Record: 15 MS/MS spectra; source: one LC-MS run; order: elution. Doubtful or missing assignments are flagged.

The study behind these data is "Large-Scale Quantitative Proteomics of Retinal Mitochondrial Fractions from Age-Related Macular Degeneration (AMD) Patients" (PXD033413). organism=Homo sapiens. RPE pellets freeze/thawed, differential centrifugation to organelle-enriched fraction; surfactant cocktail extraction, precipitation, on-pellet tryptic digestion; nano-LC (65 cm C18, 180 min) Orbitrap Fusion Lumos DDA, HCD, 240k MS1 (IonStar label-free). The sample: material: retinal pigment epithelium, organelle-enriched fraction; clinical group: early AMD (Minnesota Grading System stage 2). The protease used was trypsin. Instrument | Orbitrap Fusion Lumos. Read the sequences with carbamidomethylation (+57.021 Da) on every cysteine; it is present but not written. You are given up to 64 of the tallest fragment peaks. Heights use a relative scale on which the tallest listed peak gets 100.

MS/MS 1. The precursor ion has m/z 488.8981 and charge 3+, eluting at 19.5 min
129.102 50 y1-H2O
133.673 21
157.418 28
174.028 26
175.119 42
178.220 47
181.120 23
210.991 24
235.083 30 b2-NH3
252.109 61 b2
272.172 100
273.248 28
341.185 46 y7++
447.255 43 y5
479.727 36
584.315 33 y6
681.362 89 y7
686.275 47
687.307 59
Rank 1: NHTDSAGTPHVSGGK 0.90
Molecular formula: C59H93N21O23
Matched intensity: 42%
Protein: Sickle tail protein homolog (KIAA1217, Q5T5P2)
Measured neutral mass: 1463.672 Da
Residues whose order the peaks leave open: N1-H2, T3-T8, V11-K15

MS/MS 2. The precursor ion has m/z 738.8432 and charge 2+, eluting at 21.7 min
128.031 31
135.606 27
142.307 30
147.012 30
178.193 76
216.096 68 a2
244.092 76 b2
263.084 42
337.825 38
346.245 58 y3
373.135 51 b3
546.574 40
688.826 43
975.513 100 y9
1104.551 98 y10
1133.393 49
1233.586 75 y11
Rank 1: NEEEGNSEEIKAK 0.90
Molecular formula: C59H97N17O27
Matched intensity: 56%
Protein: CAAX prenyl protease 1 homolog (ZMPSTE24, O75844)
Measured neutral mass: 1475.672 Da
Residues whose order the peaks leave open: N1-E2, G5-I10, K11-K13

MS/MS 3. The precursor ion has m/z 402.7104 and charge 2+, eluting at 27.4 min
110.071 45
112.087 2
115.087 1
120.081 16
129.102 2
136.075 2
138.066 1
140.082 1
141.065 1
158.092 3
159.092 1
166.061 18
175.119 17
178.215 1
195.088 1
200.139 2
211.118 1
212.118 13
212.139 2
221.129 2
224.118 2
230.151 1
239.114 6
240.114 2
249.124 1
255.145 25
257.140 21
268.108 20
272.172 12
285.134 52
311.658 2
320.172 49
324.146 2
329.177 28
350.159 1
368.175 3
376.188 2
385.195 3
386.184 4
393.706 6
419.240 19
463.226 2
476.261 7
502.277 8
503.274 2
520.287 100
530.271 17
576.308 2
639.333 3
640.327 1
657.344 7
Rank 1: no confident match
Measured neutral mass: 803.406 Da

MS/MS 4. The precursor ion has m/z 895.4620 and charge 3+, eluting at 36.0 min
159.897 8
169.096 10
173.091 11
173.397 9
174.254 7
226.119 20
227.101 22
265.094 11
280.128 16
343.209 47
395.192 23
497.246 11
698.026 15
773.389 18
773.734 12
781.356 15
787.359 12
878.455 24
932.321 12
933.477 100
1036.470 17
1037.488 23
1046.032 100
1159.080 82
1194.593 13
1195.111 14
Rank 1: not identified
Measured neutral mass: 2683.364 Da

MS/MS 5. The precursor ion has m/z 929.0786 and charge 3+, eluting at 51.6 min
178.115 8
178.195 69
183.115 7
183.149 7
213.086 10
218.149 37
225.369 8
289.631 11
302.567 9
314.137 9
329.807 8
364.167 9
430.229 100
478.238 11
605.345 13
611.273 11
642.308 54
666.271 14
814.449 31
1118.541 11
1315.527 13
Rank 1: unknown
Measured neutral mass: 2784.214 Da

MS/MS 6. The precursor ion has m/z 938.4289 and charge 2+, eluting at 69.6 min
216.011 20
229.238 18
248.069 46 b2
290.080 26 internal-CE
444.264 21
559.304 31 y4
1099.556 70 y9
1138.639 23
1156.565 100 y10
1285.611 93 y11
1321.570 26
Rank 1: SCETLEGPQTVDTWPR 0.90
Molecular formula: C79H122N22O29S
Matched intensity: 77%
Protein: SAM and SH3 domain-containing protein 1 (SASH1, O94885)
Measured neutral mass: 1874.843 Da
Residues whose order the peaks leave open: S1-C2, E3-L5, P8-D12, T13-R16

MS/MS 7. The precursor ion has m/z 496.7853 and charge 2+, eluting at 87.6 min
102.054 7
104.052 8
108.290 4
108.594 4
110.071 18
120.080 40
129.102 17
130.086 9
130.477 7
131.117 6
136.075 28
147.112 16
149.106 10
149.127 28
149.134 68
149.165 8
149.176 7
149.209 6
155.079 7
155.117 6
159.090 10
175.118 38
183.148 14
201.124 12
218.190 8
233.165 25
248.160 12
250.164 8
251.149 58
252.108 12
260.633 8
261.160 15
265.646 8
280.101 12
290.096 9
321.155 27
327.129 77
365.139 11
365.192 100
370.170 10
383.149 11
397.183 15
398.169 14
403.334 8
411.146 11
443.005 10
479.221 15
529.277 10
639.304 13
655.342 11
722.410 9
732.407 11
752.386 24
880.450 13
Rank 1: none found
Measured neutral mass: 991.556 Da

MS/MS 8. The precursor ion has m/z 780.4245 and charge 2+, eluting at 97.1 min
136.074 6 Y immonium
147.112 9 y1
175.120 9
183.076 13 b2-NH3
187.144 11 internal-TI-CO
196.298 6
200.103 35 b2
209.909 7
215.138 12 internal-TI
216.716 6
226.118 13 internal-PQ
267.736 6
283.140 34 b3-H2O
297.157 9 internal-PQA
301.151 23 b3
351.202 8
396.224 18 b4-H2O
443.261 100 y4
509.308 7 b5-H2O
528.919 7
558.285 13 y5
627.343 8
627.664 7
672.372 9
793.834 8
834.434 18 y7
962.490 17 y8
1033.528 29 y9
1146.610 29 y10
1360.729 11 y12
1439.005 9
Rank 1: AQTILAQYLDPQAK 0.99
Molecular formula: C70H114N18O22
Matched intensity: 82%
Protein: Rhodopsin kinase GRK1 (GRK1, Q15835)
Measured neutral mass: 1558.834 Da
Residues whose order the peaks leave open: A1-Q2, Y8-L9, P11-A13

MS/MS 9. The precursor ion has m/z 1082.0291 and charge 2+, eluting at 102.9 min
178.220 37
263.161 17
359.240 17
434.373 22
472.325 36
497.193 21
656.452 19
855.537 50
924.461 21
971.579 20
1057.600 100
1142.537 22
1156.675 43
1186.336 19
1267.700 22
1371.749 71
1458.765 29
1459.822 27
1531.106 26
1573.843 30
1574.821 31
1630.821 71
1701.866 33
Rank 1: none found
Measured neutral mass: 2162.044 Da

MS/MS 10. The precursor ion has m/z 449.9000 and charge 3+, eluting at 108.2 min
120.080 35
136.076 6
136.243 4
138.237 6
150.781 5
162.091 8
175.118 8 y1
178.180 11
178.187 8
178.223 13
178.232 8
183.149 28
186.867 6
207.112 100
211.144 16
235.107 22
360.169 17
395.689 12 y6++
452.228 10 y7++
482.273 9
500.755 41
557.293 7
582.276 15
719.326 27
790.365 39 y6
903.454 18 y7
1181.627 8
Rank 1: TIETLRENSER 0.25
Measured neutral mass: 1346.678 Da

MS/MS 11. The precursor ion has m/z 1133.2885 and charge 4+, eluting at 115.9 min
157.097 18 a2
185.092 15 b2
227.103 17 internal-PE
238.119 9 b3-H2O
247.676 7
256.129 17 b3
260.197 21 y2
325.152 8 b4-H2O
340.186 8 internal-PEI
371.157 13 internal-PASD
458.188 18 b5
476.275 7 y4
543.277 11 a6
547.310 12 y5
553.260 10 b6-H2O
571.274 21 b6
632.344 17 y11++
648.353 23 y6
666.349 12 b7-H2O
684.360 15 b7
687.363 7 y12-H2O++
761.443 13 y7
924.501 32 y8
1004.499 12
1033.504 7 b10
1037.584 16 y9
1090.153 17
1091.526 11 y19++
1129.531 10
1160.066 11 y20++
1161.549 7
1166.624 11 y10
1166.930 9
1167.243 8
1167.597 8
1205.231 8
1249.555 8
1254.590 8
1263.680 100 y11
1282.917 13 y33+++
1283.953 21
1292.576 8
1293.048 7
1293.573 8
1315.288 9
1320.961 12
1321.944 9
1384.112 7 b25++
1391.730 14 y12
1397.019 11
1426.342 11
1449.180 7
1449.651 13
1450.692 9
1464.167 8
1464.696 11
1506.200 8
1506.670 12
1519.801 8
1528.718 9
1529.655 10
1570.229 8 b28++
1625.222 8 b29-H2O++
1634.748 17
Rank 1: SPASDLLSFDSNKIESEEVYHGTMEEDKQPEIYLTATDLK 0.90
Molecular formula: C197H305N47O73S
Matched intensity: 63%
Protein: Interphotoreceptor matrix proteoglycan 1 (IMPG1, Q17R60)
Measured neutral mass: 4529.125 Da
Residues whose order the peaks leave open: S1-P2, S4-D5, S8-D10, S11-Y20, G22-E25, E26-K28, T37-D38, L39-K40

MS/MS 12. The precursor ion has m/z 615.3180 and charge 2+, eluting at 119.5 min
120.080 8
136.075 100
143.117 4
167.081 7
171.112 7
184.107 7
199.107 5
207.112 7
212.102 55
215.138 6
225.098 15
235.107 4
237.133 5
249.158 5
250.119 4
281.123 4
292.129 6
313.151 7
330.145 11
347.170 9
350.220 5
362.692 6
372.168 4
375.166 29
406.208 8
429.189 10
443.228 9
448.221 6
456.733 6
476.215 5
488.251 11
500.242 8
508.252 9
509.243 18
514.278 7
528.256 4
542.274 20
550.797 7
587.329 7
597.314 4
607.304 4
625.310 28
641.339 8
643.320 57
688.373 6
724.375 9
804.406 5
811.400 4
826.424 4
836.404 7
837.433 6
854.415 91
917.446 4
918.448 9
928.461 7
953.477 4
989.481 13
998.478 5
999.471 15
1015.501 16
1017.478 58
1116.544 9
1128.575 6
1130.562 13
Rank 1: unknown
Measured neutral mass: 1228.621 Da

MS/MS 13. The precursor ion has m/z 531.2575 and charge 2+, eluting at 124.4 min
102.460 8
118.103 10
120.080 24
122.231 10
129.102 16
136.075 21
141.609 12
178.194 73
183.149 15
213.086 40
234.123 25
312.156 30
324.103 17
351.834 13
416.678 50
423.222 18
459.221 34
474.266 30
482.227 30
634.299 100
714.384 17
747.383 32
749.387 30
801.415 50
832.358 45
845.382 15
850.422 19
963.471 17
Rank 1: no peptide assigned
Measured neutral mass: 1060.500 Da

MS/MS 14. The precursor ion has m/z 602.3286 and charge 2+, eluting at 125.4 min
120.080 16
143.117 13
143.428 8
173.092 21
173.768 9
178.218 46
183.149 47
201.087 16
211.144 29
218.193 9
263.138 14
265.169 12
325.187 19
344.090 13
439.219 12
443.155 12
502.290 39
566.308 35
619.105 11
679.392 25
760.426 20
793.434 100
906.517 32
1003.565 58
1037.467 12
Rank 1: no reliable match
Measured neutral mass: 1202.643 Da

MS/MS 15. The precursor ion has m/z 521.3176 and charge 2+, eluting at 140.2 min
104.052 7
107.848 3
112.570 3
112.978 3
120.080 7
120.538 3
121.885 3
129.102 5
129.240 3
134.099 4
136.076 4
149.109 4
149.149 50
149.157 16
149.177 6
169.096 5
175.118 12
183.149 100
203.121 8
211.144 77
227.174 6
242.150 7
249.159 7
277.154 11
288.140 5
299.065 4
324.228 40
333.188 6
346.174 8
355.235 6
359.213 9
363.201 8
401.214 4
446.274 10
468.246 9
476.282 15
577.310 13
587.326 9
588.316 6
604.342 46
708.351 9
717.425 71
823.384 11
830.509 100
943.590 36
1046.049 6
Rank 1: unassigned
Measured neutral mass: 1040.621 Da
Seems to contain ions of: MVGVPAALDMMLTGR (3+), giving 175.118 (y1); 288.140 (b3); 333.188 (y3); 446.274 (y4); 577.310 (y5); 708.351 (y6); 823.384 (y7)